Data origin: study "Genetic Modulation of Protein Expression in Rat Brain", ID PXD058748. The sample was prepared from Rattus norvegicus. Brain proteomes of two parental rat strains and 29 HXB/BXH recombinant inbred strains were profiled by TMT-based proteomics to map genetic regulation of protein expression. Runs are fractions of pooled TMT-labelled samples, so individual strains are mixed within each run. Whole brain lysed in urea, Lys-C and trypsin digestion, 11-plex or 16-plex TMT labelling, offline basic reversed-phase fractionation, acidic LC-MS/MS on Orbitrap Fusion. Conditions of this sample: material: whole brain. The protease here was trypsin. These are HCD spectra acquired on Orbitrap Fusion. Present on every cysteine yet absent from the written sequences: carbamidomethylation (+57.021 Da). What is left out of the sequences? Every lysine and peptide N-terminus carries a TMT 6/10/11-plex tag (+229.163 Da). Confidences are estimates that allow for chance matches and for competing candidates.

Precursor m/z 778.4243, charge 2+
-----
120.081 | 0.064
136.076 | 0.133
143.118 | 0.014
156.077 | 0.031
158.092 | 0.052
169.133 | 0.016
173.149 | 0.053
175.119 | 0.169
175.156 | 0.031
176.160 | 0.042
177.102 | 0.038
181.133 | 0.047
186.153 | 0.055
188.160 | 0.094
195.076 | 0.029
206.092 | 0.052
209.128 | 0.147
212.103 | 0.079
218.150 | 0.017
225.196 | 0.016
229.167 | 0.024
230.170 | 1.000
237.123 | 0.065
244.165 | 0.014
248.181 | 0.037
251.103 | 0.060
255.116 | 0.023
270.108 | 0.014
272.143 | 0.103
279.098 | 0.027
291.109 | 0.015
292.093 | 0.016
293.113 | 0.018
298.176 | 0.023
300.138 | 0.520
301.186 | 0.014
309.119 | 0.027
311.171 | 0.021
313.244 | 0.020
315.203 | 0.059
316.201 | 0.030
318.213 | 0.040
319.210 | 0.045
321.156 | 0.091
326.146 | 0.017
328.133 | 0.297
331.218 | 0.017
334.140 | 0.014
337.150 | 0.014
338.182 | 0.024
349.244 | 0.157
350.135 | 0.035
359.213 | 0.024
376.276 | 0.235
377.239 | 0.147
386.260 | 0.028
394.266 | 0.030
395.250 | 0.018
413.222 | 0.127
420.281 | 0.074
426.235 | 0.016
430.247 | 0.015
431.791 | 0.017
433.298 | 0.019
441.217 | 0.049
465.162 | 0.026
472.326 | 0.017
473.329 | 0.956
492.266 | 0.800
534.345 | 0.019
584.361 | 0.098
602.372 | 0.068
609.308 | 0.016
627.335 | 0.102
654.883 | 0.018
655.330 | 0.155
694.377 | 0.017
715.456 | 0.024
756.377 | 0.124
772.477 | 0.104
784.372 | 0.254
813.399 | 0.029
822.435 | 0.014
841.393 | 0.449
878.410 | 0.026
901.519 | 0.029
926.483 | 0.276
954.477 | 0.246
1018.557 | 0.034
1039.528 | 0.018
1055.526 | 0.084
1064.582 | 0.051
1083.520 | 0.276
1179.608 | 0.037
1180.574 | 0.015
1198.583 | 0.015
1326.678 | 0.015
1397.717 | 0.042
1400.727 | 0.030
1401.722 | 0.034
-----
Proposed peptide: FDYEGLEPK [99%]
Modified residues: only the fixed ones | Molecular formula: C67[13C]8H112N12[15N]2O21 | Monoisotopic mass: 1554.8336 Da | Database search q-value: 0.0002 | From protein: Phosphoglucomutase 5 (Pgm5, A0A8I6AHF8) | Position in protein: 433-441 | Species: Rattus norvegicus
Explained peaks: y1 at 376.276; y2 at 473.329; y3 at 602.372; y4 at 715.456; y5 at 772.477; y6 at 901.519; y7 at 1064.582; y8 at 1179.608; b1 at 377.239; b2 at 492.266; b3 at 655.330; b4 at 784.372; b5 at 841.393; b6 at 954.477; b7 at 1083.520; b8 at 1180.574; y3-H2O at 584.361; a1 at 349.244; a3 at 627.335; a4 at 756.377; a5 at 813.399; a6 at 926.483; a7 at 1055.526; internal DY-CO at 251.103; internal DY at 279.098; internal YE at 293.113; internal YEG at 350.135; internal DYEG at 465.162; immonium F at 120.081; immonium Y at 136.076; whole tag at 230.170